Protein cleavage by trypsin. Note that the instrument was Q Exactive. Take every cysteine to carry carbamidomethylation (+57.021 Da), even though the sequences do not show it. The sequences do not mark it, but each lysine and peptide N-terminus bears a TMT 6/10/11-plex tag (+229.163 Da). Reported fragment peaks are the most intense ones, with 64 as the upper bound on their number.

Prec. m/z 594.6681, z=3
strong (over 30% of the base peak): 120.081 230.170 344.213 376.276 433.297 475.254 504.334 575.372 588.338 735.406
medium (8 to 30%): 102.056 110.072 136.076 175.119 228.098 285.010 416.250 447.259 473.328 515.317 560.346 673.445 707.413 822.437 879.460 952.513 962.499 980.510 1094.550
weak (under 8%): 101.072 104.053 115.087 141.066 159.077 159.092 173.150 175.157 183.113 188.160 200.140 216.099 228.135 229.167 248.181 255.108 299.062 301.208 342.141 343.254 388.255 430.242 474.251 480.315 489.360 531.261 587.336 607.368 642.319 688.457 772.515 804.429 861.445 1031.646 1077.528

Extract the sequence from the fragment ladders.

The precursor ion (m/z 594.6681, charge 3+) has a neutral mass of 1780.982 Da.

y-ion series, C-terminus onward, starting at 19.018 (water plus a proton):
y1 376.276: +357.258 = K(+229.16)
y2 433.297: +57.021 = G
y3 504.334: +71.037 = A
y4 575.372: +71.038 = A
y5 688.457: +113.085 = L/I
The gap from the last y ion to the whole peptide (MH+) is 1093.53, which corresponds to an open gap

b series (read from the N-terminus; start 1.007, a proton):
b1 344.213: +343.206 = N with the terminal +229.16
b2 475.254: +131.041 = M
b3 588.338: +113.084 = L/I
b4 735.406: +147.068 = F
b5 822.437: +87.031 = S
b6 879.460: +57.023 = G
b7 980.510: +101.050 = T
b8 1094.550: +114.040 = N

Spectrum assigned to NMLFSGTNIAAGK (calc. 1780.991 Da). The masses do not tell L from I, so that choice is not read from the ladders.

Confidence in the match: 99%
Assigned peaks: Imm-M at 104.053; Imm-F at 120.081; int GT-H2O at 141.066; int GT at 159.077; int NI-CO at 200.140; int TN at 216.099; int NI at 228.135; intact tag at 230.170; b1 at 344.213; y1 at 376.276; y2 at 433.297; a2 at 447.259; b2 at 475.254; y3 at 504.334; a3 at 560.346; y4 at 575.372; b3 at 588.338; y5 at 688.457; a4 at 707.413; b4 at 735.406; b5-H2O at 804.429; b5 at 822.437; b6-H2O at 861.445; b6 at 879.460; a7 at 952.513; b7-H2O at 962.499; b7 at 980.510; b8-NH3 at 1077.528; b8 at 1094.550